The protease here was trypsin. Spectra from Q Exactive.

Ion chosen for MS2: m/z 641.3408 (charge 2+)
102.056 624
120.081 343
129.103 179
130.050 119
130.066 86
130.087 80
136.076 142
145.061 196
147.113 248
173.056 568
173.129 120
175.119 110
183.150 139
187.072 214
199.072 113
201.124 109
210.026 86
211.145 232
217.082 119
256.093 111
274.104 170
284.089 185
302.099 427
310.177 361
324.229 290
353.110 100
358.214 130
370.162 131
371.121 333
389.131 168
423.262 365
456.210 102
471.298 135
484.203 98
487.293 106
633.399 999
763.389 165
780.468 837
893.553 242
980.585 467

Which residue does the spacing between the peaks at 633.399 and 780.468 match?
The distance between the peaks is 147.069, which fits the residue mass of phenylalanine (F), 147.068.

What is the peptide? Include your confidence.
DGESLFPILYK, probability 99%

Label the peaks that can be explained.
y1 (147.113), y2 (310.177), y3 (423.262), y5 (633.399), y6 (780.468), y7 (893.553), y8 (980.585), b2 (173.056), b3 (302.099), b4 (389.131), y1-H2O (129.103), y1-NH3 (130.087), b3-H2O (284.089), b4-H2O (371.121), b5-H2O (484.203), a2 (145.061), a3 (274.104), int(SL-CO) (173.129), int(PI-CO) (183.150), int(GE) (187.072), int(ES-H2O) (199.072), int(SL) (201.124), int(PI) (211.145), int(ES) (217.082), int(PIL) (324.229), int(LFP) (358.214), int(LFPI) (471.298), int(PILY) (487.293), immonium E (102.056), immonium F (120.081), immonium Y (136.076)

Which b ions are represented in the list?
b2, b3 and b4.

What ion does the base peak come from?
m/z 633.399 is assigned as y5, that is, the last 5 residues (PILYK), charge 1+.